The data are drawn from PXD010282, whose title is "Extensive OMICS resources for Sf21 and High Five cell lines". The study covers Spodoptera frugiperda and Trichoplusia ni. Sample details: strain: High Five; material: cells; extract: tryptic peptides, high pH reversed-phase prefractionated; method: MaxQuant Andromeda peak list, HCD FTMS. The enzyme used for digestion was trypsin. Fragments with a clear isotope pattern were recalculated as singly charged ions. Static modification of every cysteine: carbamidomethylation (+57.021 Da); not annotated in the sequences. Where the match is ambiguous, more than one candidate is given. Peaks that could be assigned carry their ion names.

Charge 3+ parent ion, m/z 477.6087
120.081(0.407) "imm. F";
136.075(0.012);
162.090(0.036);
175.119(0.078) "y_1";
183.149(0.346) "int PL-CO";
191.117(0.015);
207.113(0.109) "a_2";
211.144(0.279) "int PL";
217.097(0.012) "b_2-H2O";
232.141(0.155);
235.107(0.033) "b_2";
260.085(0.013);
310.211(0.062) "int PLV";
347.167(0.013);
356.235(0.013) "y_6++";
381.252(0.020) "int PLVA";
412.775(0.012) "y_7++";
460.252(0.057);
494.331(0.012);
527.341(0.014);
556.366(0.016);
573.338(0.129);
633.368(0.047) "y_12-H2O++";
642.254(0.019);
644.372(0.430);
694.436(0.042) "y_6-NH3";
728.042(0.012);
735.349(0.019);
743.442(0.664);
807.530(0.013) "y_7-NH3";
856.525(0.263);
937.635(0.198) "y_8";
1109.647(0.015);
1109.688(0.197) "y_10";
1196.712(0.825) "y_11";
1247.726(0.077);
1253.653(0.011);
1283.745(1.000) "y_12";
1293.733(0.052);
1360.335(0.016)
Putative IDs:
* FSSGDLIRPLVAR: confident, 99%
PTMs: none | Formula: C64H107N19O18 | Calculated mass: 1429.8041 Da